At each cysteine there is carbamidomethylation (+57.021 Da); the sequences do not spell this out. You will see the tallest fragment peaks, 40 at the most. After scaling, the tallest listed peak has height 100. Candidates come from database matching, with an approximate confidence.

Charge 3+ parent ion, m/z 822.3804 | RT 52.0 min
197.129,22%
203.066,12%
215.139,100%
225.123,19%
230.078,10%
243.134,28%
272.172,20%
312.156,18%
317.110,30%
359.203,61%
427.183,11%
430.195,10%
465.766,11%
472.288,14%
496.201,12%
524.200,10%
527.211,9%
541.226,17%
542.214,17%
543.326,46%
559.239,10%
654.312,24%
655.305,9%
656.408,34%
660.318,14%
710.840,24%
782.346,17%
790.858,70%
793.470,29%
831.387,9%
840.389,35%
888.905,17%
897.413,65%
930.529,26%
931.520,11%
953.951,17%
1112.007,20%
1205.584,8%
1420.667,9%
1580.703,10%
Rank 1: ELSDNLNVCTNCDHHLAISPR (firm)
Modified residues: only the fixed ones; Elemental formula: C100H161N33O36S2; Precursor mass error: -1.2 ppm; Matched intensity: 92%; Organism: Paracoccus denitrificans; Observed mass: 2464.119 Da
Interpreted peaks:
- a2, 215.139
- y13^2, 790.858
- y15^2, 897.413
- y3, 359.203
- y5, 543.326
- y14^2, 840.389
- y6, 656.408
- internal-SDN, 317.110
- y7, 793.470
- b2, 243.134
- y8, 930.529
- y12^2, 710.840
- b6-18, 654.312
- y2, 272.172
- y19^2, 1112.007
- b2-18, 225.123
- b3-18, 312.156
- y16^2, 953.951
- y13-17^2, 782.346
- b5-18, 541.226
- y15-17^2, 888.905
- b5-17, 542.214
- y4, 472.288
- y11^2, 660.318
- internal-SD, 203.066
- b4-18, 427.183
- y8^2, 465.766
- y13, 1580.703
- internal-LSDN, 430.195
- b5, 559.239
- internal-DN, 230.078
- y12, 1420.667
- y14-18^2, 831.387
- y10, 1205.584

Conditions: The sample material stems from Paracoccus denitrificans PD1222. Sample conditions: strain: PD1222; material: cells; time: mid-exponential phase; extract: SDS lysate, tryptic peptides (SP3). The proteins underwent trypsin digestion. Acquisition was done on Q Exactive.